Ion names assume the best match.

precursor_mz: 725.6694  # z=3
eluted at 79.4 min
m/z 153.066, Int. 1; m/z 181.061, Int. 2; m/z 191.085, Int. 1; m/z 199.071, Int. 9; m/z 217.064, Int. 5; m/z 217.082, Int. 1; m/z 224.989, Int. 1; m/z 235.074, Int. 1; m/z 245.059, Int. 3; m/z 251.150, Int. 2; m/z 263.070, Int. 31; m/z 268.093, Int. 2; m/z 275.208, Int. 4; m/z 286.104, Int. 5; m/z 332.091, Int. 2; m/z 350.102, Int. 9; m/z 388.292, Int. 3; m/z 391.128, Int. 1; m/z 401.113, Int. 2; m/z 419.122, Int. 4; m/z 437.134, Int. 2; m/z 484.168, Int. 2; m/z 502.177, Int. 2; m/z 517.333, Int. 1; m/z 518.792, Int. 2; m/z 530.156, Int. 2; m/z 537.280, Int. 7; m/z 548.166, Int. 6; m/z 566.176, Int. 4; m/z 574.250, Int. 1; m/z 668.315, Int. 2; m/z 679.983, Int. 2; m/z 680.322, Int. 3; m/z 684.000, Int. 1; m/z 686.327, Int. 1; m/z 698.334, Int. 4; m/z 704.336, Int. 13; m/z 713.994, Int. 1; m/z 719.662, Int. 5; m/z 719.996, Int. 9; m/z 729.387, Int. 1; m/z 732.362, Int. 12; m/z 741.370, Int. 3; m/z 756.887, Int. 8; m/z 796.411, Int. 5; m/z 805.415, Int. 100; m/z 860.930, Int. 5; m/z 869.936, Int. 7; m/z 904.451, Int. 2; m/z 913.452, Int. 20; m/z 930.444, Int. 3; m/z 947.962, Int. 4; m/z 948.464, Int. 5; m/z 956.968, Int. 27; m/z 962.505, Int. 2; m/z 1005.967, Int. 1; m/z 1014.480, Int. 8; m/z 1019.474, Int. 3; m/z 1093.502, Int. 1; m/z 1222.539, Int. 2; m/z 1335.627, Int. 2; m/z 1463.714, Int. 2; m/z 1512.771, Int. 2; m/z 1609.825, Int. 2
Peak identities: 275.208 (y2), 388.292 (y3), 517.333 (y4), 518.792 (y8²⁺), 1512.771 (y12), 756.887 (y12²⁺), 1609.825 (y13), 805.415 (y13²⁺), 869.936 (y14²⁺), 913.452 (y15²⁺), 956.968 (y16²⁺), 1014.480 (y17²⁺), 263.070 (b2), 350.102 (b3), 437.134 (b4), 566.176 (b5), 796.411 (y13-H2O²⁺), 860.930 (y14-H2O²⁺), 904.451 (y15-H2O²⁺), 947.962 (y16-H2O²⁺), 1005.967 (y17-NH3²⁺), 199.071 (b2-CH4SO), 245.059 (b2-H2O), 286.104 (b3-CH4SO), 332.091 (b3-H2O), 419.122 (b4-H2O), 502.177 (b5-CH4SO), 548.166 (b5-H2O), 235.074 (a2), 704.336 (precursor-CH4SO³⁺), 719.662 (precursor-H2O³⁺), 719.996 (precursor-NH3³⁺), 217.082 (int SE), 574.250 (int PPYSE), 948.464 (y16-H2O²⁺+i)
Best match: M[Oxidation]DSSEPPYSEARYEEIKK
Conf.: 0.99
Calculated mass: 2173.9838 Da
Precursor error: +1.2 ppm
Intensity explained: 81%
Bonds covered: 10 of 17
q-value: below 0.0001
Stretches of unproven order: P7-E10, A11-E14

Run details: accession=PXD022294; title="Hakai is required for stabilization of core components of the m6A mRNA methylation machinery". Species sampled: Drosophila melanogaster. Sample conditions: strain: S2R+; material: cells; genotype: control knockdown (lacZ dsRNA). The proteins had been digested by trypsin. Data were collected with HCD fragmentation on Q Exactive Plus.